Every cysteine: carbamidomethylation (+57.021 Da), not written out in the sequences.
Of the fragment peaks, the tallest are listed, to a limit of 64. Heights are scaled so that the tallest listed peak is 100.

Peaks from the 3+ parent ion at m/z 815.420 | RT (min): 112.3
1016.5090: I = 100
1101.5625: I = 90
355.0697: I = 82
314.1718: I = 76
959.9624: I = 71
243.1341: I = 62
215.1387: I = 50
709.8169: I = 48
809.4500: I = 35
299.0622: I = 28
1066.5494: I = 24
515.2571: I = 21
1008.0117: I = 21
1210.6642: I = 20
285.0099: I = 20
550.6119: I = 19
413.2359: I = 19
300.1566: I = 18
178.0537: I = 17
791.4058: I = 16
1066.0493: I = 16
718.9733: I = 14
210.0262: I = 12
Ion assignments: 515.2571 = y4, 791.4058 = y6, 959.9624 = y16^2, 1016.5090 = y17^2, 1066.0493 = y18^2, 1101.5625 = y19^2, 243.1341 = b2, 314.1718 = b3, 413.2359 = b4, 215.1387 = a2, 300.1566 = internal-EAV, 1066.5494 = y18^2 M+1
What it could be:
* IEAVLSEAERSPNEKYIPNER: 90%
Chemical formula: C105H170N30O37 | Bonds covered: 6 of 20 | Precursor neutral mass: 2443.238 Da

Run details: Material from Staphylococcus aureus was analysed. Sample conditions: material: cytoplasmic proteins; method: label-free nanoLC-MS/MS. Proteolytic enzyme: trypsin.